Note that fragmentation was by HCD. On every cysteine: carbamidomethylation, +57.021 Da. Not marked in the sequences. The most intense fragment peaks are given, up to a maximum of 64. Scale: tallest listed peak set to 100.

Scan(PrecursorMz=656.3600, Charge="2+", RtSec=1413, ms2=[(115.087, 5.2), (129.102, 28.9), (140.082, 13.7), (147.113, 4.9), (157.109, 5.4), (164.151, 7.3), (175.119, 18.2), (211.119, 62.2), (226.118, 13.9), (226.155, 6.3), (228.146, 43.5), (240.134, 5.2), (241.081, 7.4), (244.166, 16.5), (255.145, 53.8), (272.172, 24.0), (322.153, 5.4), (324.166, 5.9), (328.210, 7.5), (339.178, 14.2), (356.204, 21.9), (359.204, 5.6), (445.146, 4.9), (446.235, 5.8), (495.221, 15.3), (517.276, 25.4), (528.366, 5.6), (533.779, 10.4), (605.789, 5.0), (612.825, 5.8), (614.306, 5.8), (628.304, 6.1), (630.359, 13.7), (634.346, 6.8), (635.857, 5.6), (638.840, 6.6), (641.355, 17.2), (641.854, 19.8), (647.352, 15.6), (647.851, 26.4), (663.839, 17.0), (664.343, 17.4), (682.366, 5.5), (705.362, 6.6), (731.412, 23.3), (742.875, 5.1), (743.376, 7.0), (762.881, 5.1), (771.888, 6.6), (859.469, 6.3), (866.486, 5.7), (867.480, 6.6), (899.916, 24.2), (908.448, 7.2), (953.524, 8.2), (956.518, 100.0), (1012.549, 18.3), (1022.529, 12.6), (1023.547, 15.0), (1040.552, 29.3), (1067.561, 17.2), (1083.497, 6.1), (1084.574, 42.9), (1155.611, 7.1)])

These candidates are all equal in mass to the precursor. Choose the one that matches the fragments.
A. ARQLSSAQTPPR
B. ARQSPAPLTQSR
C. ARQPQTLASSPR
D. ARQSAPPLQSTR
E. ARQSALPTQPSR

Best fit: C
The b and y ions that match come to 7 for A, 5 for B, 16 for C, 5 for D and 7 for E.

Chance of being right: 99%
Marked peaks: 175.12 = y1 +R, 272.17 = y2 +P, 359.20 = y3 +S, 446.24 = y4 +S, 517.28 = y5 +A, 630.36 = y6 +L, 731.41 = y7 +T, 859.47 = y8 +Q, 956.52 = y9 +P, 1084.57 = y10 +Q, 228.15 = b2 +AR, 356.20 = b3 +Q, 682.37 = b6 +PQT, 866.49 = b8 +LA, 953.52 = b9 +S, 1040.55 = b10 +S, 157.11 = y1-H2O, 255.15 = y2-NH3, 1067.56 = y10-NH3, 533.78 = y10-H2O²⁺, 211.12 = b2-NH3, 339.18 = b3-NH3, 664.34 = b6-H2O, 1022.53 = b10-H2O, 328.21 = a3, 1012.55 = a10, 647.35 = parent-H2O²⁺, 647.85 = parent-NH3²⁺, 226.12 = int. QP